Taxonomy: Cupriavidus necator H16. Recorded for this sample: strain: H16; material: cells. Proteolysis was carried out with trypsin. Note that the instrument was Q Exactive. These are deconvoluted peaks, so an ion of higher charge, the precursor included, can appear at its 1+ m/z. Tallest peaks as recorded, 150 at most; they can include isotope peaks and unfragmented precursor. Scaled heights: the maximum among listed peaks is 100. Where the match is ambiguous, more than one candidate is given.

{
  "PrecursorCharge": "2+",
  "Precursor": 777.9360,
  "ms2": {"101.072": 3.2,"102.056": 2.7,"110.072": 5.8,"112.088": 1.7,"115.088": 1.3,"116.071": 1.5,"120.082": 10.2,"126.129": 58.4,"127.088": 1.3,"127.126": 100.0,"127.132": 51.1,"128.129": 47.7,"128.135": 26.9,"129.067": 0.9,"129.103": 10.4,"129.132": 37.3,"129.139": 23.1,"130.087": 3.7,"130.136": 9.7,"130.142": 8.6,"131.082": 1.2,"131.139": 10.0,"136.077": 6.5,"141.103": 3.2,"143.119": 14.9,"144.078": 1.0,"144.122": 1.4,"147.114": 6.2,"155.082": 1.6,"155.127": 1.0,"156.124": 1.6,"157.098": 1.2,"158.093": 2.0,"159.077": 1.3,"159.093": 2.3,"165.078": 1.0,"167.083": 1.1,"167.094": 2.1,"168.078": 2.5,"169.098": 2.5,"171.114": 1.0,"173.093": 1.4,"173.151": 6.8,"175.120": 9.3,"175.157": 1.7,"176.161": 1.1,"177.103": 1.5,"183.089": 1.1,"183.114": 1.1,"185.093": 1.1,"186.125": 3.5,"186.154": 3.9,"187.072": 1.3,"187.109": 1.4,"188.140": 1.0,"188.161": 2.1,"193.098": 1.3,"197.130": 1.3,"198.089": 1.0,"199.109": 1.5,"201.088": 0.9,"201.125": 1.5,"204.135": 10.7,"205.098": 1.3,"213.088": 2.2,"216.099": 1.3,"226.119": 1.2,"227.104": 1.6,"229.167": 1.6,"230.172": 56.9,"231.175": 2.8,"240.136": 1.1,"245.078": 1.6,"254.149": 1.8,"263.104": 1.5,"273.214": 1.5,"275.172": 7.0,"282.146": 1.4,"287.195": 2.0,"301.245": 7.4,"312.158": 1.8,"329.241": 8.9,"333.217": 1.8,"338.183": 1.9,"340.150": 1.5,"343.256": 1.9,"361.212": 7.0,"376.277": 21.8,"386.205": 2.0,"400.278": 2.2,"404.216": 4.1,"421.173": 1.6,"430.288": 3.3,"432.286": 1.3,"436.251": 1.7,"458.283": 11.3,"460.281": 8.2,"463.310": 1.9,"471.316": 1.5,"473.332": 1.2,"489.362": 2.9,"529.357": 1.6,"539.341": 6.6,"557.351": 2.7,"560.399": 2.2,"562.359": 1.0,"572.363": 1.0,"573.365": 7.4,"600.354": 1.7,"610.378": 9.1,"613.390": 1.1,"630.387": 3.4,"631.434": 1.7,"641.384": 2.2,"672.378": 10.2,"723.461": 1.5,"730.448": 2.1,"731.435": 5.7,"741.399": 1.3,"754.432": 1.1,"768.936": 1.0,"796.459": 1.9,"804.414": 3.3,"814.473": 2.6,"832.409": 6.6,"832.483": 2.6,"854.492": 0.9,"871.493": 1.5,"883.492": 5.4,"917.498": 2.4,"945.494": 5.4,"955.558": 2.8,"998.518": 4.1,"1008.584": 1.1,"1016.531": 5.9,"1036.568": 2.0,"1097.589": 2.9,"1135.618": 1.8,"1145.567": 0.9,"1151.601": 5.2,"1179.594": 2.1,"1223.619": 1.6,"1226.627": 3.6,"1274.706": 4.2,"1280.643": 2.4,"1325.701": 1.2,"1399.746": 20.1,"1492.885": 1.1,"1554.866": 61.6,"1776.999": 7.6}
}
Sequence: [TMT6plex]-VEVDC[Carbamidomethyl]IAYK[TMT6plex], probability 0.99
Elemental formula: C64[13C]8H117N13[15N]2O20S; Backbone bonds with an ion: 8 of 8
Assignments: 102.056: imm. E, 126.129: reporter ion, 127.126: reporter ion, 127.132: reporter ion, 128.129: reporter ion, 128.135: reporter ion, 129.132: reporter ion, 129.139: reporter ion, 130.136: reporter ion, 130.142: reporter ion, 131.139: reporter ion, 136.077: imm. Y, 230.172: whole tag, 231.175: whole tag isotope, 301.245: a1, 329.241: b1, 376.277: y1, 430.288: a2, 458.283: b2, 529.357: a3, 539.341: y2, 557.351: b3, 610.378: y3, 672.378: b4, 723.461: y4, 768.936: p-H2O++, 804.414: a5, 832.409: b5, 883.492: y5, 917.498: a6, 945.494: b6, 998.518: y6, 1016.531: b7, 1097.589: y7, 1151.601: a8, 1179.594: b8, 1226.627: y8, 1554.866: p